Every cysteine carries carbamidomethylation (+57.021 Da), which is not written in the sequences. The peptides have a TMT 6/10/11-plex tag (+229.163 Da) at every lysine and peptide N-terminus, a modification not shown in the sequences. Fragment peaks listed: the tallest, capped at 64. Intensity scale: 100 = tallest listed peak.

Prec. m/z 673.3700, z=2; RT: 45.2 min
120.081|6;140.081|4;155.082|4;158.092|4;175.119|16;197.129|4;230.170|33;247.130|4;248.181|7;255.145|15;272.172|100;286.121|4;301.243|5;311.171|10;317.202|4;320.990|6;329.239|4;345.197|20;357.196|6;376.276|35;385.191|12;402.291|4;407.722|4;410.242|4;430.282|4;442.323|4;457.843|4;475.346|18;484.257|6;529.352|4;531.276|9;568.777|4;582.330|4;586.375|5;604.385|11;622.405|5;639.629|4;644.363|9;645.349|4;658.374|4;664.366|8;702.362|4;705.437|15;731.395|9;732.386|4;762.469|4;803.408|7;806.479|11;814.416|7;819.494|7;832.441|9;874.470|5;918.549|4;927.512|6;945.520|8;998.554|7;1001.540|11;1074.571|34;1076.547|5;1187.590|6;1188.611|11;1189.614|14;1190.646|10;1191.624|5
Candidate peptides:
1. DWLSTLEPR (confidence 99%)
Modified residues: only the fixed ones | Elemental formula: C58[13C]4H97N14[15N]O18 | Calculated monoisotopic mass: 1344.7241 Da | Error: +1.0 ppm | Cleavages seen: 8 of 8 | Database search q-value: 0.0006 | Source protein: Vacuolar protein sorting-associated protein 51 homolog (Vps51, Q3UVL4) | Position in protein: 599-607 | Taxon: Mus musculus | Residues the ladder does not order: none
Peaks accounted for: 158.092 is y1-NH3 | 175.119 is y1 | 230.170 is whole tag | 255.145 is y2-NH3 | 272.172 is y2 | 317.202 is a1 | 345.197 is b1 | 531.276 is b2 | 644.363 is b3 | 664.366 is prec-H2O++ | 731.395 is b4 | 832.441 is b5 | 927.512 is b6-H2O | 945.520 is b6 | 1001.540 is y8 | 1074.571 is b7

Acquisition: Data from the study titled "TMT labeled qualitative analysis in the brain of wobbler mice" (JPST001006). The biological material was derived from Mus musculus. Sample details: material: brain; tmt mix: wobbler and wild type; fraction: 12. Proteolysis was carried out with trypsin. Acquisition instrument: Q Exactive.